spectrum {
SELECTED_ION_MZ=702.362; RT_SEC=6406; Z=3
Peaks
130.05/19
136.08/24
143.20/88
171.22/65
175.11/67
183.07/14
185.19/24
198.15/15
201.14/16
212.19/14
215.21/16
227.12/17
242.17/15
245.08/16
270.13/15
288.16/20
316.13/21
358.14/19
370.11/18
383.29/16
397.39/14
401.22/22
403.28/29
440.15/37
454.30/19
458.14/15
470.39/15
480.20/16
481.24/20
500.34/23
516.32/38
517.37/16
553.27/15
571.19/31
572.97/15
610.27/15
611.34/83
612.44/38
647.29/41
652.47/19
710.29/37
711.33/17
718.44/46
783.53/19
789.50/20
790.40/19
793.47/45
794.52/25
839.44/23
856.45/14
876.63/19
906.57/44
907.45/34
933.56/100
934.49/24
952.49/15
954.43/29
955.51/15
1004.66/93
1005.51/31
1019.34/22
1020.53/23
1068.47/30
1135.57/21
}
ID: AVATDLVAQTMAGSAAMLLDR, confident
Modifications: none | Theoretical neutral mass: 2104.0657 Da | Bond coverage: 14 of 20 | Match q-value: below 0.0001 | Protein: Pyrroline-5-carboxylate reductase (proC, I7F763) | Precursor neutral mass: 2104.064 Da | Residues the ladder does not order: A1-V2, T4-D5, V7-T10, L19-D20
Assignments:
175.11	y(1)
403.28	y(3)
516.32	y(4)
647.29	y(5)
718.44	y(6)
789.50	y(7)
876.63	y(8)
933.56	y(9)
1004.66	y(10)
1135.57	y(11)
171.22	b(2)
242.17	b(3)
458.14	b(5)
571.19	b(6)
553.27	b(6)-18
652.47	b(7)-18
143.20	a(2)
517.37	y(4) 13C
934.49	y(9) 13C
1005.51	y(10) 13C

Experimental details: Species sampled: Mycolicibacterium smegmatis. The sample: material: whole cells; medium: Middlebrook 7H9; time: mid-exponential phase (OD600 0.8); genotype: wild type. Digestion was done with trypsin. Data were collected on Orbitrap Fusion. Fragment m/z values are accurate only to about 0.5.